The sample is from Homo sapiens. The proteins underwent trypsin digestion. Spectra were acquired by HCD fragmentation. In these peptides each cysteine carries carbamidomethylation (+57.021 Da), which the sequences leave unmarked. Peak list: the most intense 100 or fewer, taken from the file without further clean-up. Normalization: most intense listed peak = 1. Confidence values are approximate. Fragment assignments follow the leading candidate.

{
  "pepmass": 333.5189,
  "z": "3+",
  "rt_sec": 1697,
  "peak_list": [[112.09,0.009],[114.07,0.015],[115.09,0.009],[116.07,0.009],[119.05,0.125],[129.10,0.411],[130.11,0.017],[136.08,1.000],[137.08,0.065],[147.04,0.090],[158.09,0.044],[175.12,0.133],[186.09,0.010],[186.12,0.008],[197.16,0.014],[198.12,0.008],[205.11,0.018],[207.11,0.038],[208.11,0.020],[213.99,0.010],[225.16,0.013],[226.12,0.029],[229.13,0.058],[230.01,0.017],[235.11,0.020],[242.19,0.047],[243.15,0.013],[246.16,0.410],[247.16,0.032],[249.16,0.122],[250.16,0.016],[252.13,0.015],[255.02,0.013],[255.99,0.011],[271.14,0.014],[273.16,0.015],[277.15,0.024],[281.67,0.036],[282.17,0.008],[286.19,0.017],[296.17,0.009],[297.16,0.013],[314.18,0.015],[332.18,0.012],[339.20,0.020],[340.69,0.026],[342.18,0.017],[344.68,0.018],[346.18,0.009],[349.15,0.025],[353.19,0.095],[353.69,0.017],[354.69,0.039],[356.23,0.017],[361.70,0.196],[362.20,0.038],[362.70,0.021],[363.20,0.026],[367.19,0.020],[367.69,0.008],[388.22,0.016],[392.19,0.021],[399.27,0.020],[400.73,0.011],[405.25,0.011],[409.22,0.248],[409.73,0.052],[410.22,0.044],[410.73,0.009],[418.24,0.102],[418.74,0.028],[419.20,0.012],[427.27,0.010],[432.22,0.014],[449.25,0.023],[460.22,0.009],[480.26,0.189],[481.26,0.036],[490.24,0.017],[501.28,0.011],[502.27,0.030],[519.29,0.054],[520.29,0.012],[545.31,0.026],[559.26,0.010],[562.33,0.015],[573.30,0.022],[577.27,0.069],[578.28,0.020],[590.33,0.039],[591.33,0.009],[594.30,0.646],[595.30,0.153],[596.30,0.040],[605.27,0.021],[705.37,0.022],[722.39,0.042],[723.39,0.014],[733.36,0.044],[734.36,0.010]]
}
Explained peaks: 175.12 -> y1+ | 246.16 -> y2+ | 409.22 -> y3+ | 205.11 -> y3++ | 480.26 -> y4+ | 594.30 -> y5+ | 722.39 -> y6+ | 361.70 -> y6++ | 418.24 -> y7++ | 277.15 -> b2+ | 405.25 -> b3+ | 519.29 -> b4+ | 590.33 -> b5+ | 158.09 -> y1-NH3+ | 229.13 -> y2-NH3+ | 392.19 -> y3-NH3+ | 577.27 -> y5-NH3+ | 705.37 -> y6-NH3+ | 353.19 -> y6-NH3++ | 409.73 -> y7-NH3++ | 388.22 -> b3-NH3+ | 501.28 -> b4-H2O+ | 502.27 -> b4-NH3+ | 573.30 -> b5-NH3+ | 249.16 -> a2+ | 562.33 -> a5+ | 186.09 -> internal NA | 207.11 -> internal AY-CO | 235.11 -> internal AY | 242.19 -> internal LK | 243.15 -> internal KN | 314.18 -> internal KNA | 349.15 -> internal NAY | 356.23 -> internal LKN | 427.27 -> internal LKNA | 112.09 -> imm(R-NH3) | 136.08 -> imm(Y) | 137.08 -> imm(Y) isotope | 247.16 -> y2+ isotope | 250.16 -> a2+ isotope | 353.69 -> y6-NH3++ isotope | 362.20 -> y6++ isotope | 362.70 -> y6++ 2nd isotope | 410.22 -> y3+ isotope | 418.74 -> y7++ isotope | 481.26 -> y4+ isotope | 520.29 -> b4+ isotope | 578.28 -> y5-NH3+ isotope | 591.33 -> b5+ isotope | 595.30 -> y5+ isotope | 596.30 -> y5+ 2nd isotope | 723.39 -> y6+ isotope
Putative peptide: YLKNAYAR [0.99]
Calculated mass: 997.5345 Da; Precursor error: +0.4 ppm; Explained intensity: 76%; From protein: Chloride intracellular channel protein 5 (CLIC5, Q9NZA1); Protein's organism: Homo sapiens; Order not shown by the fragments: none